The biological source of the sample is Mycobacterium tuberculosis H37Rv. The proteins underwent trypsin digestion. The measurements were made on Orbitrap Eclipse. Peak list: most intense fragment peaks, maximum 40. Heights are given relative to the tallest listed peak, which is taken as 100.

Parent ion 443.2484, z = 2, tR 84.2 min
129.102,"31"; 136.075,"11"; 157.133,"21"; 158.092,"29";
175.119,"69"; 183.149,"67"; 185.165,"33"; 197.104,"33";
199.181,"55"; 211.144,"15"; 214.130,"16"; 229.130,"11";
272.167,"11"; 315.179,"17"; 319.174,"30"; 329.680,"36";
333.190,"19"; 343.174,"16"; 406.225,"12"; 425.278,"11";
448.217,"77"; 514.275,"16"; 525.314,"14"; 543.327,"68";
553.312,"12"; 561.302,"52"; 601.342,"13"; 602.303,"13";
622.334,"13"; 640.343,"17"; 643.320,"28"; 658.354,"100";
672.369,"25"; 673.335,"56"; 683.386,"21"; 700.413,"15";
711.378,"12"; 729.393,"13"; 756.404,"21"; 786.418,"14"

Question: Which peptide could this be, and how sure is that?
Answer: GREPISAR 99%

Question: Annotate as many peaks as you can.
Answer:
ion	m/z
y1	175.119
y3	333.190
y5	543.327
y5++	272.167
y6	672.369
b2	214.130
b3	343.174
b5	553.312
b6	640.343
b7	711.378
y1-NH3	158.092
y2-NH3	229.130
y5-H2O	525.314
y7-NH3++	406.225
b2-NH3	197.104
b6-H2O	622.334
a3	315.179
a7	683.386

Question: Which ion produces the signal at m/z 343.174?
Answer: For m/z 343.174, the assignment is b3: the first 3 residues (GRE), charge 1+.

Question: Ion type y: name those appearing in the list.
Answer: y1, y3, y5 and y6.

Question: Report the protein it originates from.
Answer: Ribose-phosphate pyrophosphokinase (prs, P9WKE3), residues 111 to 118.